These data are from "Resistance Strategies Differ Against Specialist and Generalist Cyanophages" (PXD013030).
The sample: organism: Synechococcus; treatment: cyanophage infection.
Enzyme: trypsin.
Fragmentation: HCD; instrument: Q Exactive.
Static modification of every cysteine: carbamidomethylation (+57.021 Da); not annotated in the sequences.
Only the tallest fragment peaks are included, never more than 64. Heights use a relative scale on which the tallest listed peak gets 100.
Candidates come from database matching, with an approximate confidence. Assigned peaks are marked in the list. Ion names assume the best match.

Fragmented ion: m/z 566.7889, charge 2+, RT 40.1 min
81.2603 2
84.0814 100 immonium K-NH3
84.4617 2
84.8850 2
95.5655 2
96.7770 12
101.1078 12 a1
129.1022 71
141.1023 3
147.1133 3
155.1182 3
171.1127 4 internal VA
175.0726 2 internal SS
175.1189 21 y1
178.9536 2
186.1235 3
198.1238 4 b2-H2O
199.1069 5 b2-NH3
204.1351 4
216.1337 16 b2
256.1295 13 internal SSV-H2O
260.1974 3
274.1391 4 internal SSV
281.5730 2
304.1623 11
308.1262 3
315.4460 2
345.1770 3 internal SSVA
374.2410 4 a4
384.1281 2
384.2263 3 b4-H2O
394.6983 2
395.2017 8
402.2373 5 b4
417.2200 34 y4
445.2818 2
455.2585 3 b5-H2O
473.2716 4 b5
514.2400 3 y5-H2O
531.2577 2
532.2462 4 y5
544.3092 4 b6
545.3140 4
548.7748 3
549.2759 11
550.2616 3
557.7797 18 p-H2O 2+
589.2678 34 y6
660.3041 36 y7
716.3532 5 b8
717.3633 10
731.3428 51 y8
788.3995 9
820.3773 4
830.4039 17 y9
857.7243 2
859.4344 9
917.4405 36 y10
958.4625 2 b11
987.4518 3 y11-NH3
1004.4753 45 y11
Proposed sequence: KSSVAAGDGANR - firm, 99%
Modifications: none
Monoisotopic mass: 1131.5632 Da
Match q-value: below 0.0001
Precursor neutral mass: 1131.563 Da
Stretches of unproven order: G9-N11